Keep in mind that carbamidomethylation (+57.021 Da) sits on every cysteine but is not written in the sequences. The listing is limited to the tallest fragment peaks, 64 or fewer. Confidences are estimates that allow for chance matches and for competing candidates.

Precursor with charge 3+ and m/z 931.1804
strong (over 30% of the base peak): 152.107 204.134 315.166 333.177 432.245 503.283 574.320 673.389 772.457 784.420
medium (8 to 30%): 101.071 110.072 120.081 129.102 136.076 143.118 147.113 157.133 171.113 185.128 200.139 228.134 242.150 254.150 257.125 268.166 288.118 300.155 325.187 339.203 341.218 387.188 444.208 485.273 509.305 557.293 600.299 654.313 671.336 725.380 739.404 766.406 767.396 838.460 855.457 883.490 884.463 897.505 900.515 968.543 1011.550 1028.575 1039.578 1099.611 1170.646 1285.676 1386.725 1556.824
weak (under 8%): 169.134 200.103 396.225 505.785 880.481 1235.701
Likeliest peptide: LADSGLNIIAAK[Crotonyl]GLTDAAQQVVAAVEGK
Confidence: near certain
Other contenders: none
Error: +2.4 ppm; Bond coverage: 25 of 27; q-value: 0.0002; Protein: Succinate--CoA ligase [ADP-forming] subunit beta (sucC, P0A838); Residues: 361-388; Protein's organism: Escherichia coli; Residues whose order the peaks leave open: L1-A2, G13-L14
Peak annotations: 101.071 -> imm Q | 129.102 -> y1-H2O | 143.118 -> int(GL-CO) | 147.113 -> y1 | 157.133 -> a2 | 171.113 -> int(GL) | 185.128 -> b2 | 200.103 -> int(AQ) | 200.139 -> int(LN-CO) | 204.134 -> y2 | 228.134 -> int(LN) | 242.150 -> int(VAA) | 254.150 -> int(K[Crotonyl]G) | 257.125 -> int(QQ) | 268.166 -> int(AK[Crotonyl]) | 288.118 -> int(TDA) | 300.155 -> b3 | 315.166 -> y3-H2O | 325.187 -> int(AK[Crotonyl]G) | 333.177 -> y3 | 339.203 -> int(AAK[Crotonyl]) | 341.218 -> int(LNI) | 387.188 -> b4 | 396.225 -> int(AAK[Crotonyl]G) | 432.245 -> y4 | 444.208 -> b5 | 485.273 -> y5-H2O | 503.283 -> y5 | 505.785 -> y10-H2O++ | 557.293 -> b6 | 574.320 -> y6 | 654.313 -> b7-NH3 | 671.336 -> b7 | 673.389 -> y7 | 766.406 -> b8-H2O | 767.396 -> b8-NH3 | 772.457 -> y8 | 784.420 -> b8 | 880.481 -> b9-NH3 | 883.490 -> y9-NH3 | 897.505 -> b9 | 900.515 -> y9 | 968.543 -> b10 | 1011.550 -> y10-NH3 | 1028.575 -> y10 | 1039.578 -> b11 | 1099.611 -> y11 | 1170.646 -> y12 | 1235.701 -> b12 | 1285.676 -> y13 | 1386.725 -> y14 | 1556.824 -> y16

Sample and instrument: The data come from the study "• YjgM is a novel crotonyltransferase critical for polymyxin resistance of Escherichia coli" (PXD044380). The biological source of the sample is Escherichia coli. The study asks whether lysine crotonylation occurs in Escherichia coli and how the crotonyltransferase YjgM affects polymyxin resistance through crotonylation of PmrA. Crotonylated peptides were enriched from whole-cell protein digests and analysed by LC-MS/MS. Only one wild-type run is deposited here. Sample details: material: whole-cell protein; genotype: wild type; extract: crotonyl-lysine peptide enrichment. Enzyme: trypsin. Instrument and fragmentation method: Q Exactive, HCD.